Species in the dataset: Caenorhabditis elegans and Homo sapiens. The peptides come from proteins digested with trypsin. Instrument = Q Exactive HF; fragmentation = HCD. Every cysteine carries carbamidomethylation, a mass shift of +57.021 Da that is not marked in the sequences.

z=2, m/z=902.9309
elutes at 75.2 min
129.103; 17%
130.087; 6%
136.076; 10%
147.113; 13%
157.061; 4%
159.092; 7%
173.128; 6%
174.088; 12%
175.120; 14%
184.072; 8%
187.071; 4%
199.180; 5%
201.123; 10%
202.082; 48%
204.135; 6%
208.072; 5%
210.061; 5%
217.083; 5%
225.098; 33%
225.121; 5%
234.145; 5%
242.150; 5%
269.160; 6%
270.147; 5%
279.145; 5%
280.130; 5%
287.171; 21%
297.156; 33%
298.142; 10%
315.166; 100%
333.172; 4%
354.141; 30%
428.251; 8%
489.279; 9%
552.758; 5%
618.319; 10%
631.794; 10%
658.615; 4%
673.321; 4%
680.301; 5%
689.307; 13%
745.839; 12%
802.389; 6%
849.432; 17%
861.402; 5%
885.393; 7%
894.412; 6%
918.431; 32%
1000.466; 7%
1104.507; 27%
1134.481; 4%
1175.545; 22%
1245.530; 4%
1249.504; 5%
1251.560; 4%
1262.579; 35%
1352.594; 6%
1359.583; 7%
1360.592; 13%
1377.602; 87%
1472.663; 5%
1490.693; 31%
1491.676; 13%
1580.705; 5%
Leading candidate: NSLIN[Deamidated]SAWGNEEREGK 99%
PTMs: deamidation on N5; Chemical formula: C75H117N23O29; Precursor error: +4.7 ppm; Explained intensity: 74%; Bond coverage: 13 of 15; Source protein: 32 kDa GBP (lec-2, Q20684); Species: Caenorhabditis elegans; Precursor neutral mass: 1803.847 Da; Residues the ladder does not order: N1-S2, N10-E11
Ion assignments:
129.103; 17% <y1-H2O>
130.087; 6% <y1-NH3>
136.076; 10% <unknown>
147.113; 13% <y1>
157.061; 4% <unknown>
159.092; 7% <imm(W)>
173.128; 6% <int SL-CO>
174.088; 12% <a2>
175.120; 14% <unknown>
184.072; 8% <b2-H2O>
187.071; 4% <int EG>
199.180; 5% <unknown>
201.123; 10% <int SL>
202.082; 48% <b2>
204.135; 6% <y2>
208.072; 5% <unknown>
210.061; 5% <unknown>
217.083; 5% <unknown>
225.098; 33% <unknown>
225.121; 5% <unknown>
234.145; 5% <unknown>
242.150; 5% <unknown>
269.160; 6% <unknown>
270.147; 5% <unknown>
279.145; 5% <unknown>
280.130; 5% <unknown>
287.171; 21% <a3>
297.156; 33% <b3-H2O>
298.142; 10% <b3-NH3>
315.166; 100% <b3>
333.172; 4% <unknown>
354.141; 30% <unknown>
428.251; 8% <b4>
489.279; 9% <y4>
552.758; 5% <y9^2+>
618.319; 10% <y5>
631.794; 10% <y11^2+>
658.615; 4% <unknown>
673.321; 4% <unknown>
680.301; 5% <y12-H2O^2+>
689.307; 13% <y12^2+>
745.839; 12% <y13^2+>
802.389; 6% <y14^2+>
849.432; 17% <unknown>
861.402; 5% <y7>
885.393; 7% <unknown>
894.412; 6% <parent-NH3^2+>
918.431; 32% <y8>
1000.466; 7% <unknown>
1104.507; 27% <y9>
1134.481; 4% <unknown>
1175.545; 22% <y10>
1245.530; 4% <unknown>
1249.504; 5% <unknown>
1251.560; 4% <unknown>
1262.579; 35% <y11>
1352.594; 6% <unknown>
1359.583; 7% <y12-H2O>
1360.592; 13% <y12-NH3>
1377.602; 87% <y12>
1472.663; 5% <b13>
1490.693; 31% <y13>
1491.676; 13% <unknown>
1580.705; 5% <unknown>